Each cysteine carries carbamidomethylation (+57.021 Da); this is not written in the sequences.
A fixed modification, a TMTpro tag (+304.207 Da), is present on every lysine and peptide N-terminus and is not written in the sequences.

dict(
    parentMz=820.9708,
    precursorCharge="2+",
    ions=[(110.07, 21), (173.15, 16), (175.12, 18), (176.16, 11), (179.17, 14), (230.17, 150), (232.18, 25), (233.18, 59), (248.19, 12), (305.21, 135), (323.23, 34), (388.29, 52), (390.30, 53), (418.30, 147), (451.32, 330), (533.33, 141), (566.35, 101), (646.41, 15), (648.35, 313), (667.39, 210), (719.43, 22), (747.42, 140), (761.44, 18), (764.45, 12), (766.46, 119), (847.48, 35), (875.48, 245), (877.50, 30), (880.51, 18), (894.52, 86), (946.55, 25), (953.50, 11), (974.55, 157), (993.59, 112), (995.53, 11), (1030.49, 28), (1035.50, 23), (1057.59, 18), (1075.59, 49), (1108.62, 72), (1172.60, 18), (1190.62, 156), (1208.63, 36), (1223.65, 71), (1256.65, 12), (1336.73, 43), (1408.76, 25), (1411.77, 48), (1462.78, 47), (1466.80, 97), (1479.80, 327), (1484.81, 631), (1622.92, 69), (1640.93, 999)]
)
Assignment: LDDVQVTDK, 0.99
Precursor mass error: -0.5 ppm; Explained intensity: 67%; Bond coverage: 8 of 8; Organism: Python bivittatus; Observed mass: 1639.927 Da
Marked peaks: 305.21 is tag ion, 390.30 is a1, 418.30 is b1, 451.32 is y1, 533.33 is b2, 566.35 is y2, 648.35 is b3, 667.39 is y3, 719.43 is a4, 747.42 is b4, 766.46 is y4, 847.48 is a5, 875.48 is b5, 877.50 is y5-NH3, 894.52 is y5, 946.55 is a6, 974.55 is b6, 993.59 is y6, 1057.59 is b7-H2O, 1075.59 is b7, 1108.62 is y7, 1172.60 is b8-H2O, 1190.62 is b8, 1223.65 is y8, 1640.93 is p

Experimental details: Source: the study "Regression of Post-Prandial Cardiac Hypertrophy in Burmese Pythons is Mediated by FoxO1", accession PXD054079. The material is from Python bivittatus. Experimental condition: material: heart ventricle tissue; mixed: pooled feeding timepoints (TMT multiplex). The proteins were cleaved with trypsin. These spectra were measured on Q Exactive HF-X. Charge deconvolution was applied to those fragments whose charge was readable.